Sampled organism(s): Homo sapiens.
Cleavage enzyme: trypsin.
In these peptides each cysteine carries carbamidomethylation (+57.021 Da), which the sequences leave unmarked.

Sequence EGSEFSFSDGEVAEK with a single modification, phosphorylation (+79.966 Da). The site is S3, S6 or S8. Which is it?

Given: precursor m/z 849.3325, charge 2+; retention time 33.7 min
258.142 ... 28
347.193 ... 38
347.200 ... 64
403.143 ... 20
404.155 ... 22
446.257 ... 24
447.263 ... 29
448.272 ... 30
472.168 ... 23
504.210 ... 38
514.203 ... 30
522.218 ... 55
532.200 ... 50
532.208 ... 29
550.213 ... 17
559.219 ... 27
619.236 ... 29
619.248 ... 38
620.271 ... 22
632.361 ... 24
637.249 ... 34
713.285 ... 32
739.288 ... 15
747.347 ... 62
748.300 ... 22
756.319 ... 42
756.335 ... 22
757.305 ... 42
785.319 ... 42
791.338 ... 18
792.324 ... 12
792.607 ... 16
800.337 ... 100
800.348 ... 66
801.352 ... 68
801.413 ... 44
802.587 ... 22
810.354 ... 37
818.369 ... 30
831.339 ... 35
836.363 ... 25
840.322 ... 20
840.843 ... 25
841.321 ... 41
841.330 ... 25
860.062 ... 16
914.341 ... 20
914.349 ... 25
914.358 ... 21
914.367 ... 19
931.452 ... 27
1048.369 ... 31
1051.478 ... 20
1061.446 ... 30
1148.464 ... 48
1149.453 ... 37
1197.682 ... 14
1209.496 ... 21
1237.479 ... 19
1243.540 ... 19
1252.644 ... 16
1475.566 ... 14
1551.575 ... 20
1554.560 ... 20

Placement on S8 fits b6+ at 637.249 and y8+ at 914.349; placement on S6 does not. Putting the modification on S8 matches b6+ at 637.249, y8+ at 914.349 and y10+ at 1148.464; putting it on S3 does not. It is on S8, making the peptide EGSEFSFS[Phospho]DGEVAEK.

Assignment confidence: 98%
Peak labels: y2-H2O+ = 258.142 | y3+ = 347.193 | b4+ = 403.143 | y4+ = 446.257 | y9-H2O++ = 522.218 | b5-H2O+ = 532.200 | b5+ = 550.213 | b6-H2O+ = 619.236 | b6+ = 637.249 | y7+ = 747.347 | prec-H3PO4++ = 800.348 | prec-H2O++ = 840.322 | y8+ = 914.349 | y10+ = 1148.464 | b14+ = 1551.575